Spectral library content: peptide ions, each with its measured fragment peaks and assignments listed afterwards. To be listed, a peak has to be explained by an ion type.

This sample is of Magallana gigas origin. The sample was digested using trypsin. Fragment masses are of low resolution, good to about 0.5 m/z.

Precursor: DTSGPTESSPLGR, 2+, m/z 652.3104
232.2 5 y2
343.3 5 b4-H2O
442.4 26 y4
443.4 7 y4 iso1
472.4 35 y9++
500.9 21 y10++
529.3 20 y5
530.3 6 y5 iso1
535.4 32 y11-H2O++
541.4 5 b6-H2O
544.4 65 y11++
559.4 7 b6
616.4 58 y6
617.4 14 y6 iso1
643.5 100 precursor-H2O++
670.3 12 b7-H2O
688.3 22 b7
745.4 13 y7
746.3 6 y7 iso1
775.4 11 b8
844.4 8 b9-H2O
862.5 11 b9
943.5 26 y9
944.5 10 y9 iso1
1000.5 15 y10
1072.5 5 b11
1087.6 7 y11
Reliability: 0.99

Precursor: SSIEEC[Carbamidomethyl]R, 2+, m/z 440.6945
147.1 3 a2
175.1 9 b2 or y1
270.2 14 b3-H2O
335.3 6 y2
353.9 45 y5++
417.4 11 b4
418.5 4 b4 iso1
431.6 100 precursor-H2O++
464.2 18 y3
465.2 4 y3 iso1
593.3 51 y4
594.3 12 y4 iso1
706.4 29 y5 or b6
Reliability: 0.99

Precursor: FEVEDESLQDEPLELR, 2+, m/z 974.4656
417.3 11 y3
620.3 12 b5
627.4 100 y5
628.5 22 y5 iso1
731.3 14 b6-H2O
749.4 12 b6
756.4 56 y6
757.3 11 y6 iso1
836.4 24 b7 or y14++
871.3 64 y7
872.5 15 y7 iso1
931.4 13 b8-H2O
949.3 22 b8
950.2 12 b8 iso1
982.5 9 y8-NH3
999.4 65 y8
1000.5 13 y8 iso1
1059.4 13 b9-H2O
1077.5 21 b9
1112.6 29 y9
1192.5 23 b10
1193.5 14 b10 iso1
1199.5 39 y10
1200.6 20 y10 iso1
1303.6 17 b11-H2O
1304.5 15 b11-H2O iso1
1321.5 48 b11
1322.6 18 b11 iso1
1328.6 16 y11
1443.6 18 y12
1444.5 15 y12 iso1
1660.7 21 b14
1773.8 10 b15
Reliability: 0.99

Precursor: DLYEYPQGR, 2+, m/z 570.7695
201.1 9 a2
392.2 15 b3
457.0 100 y4 or y7++
513.5 9 y8++
521.1 32 b4
522.1 9 b4 iso1
561.5 74 precursor-H2O++
620.3 48 y5
621.3 12 y5 iso1
684.2 38 b5
685.3 13 b5 iso1
749.3 29 y6
750.3 12 y6 iso1
912.4 23 y7
913.4 13 y7 iso1
Reliability: 0.99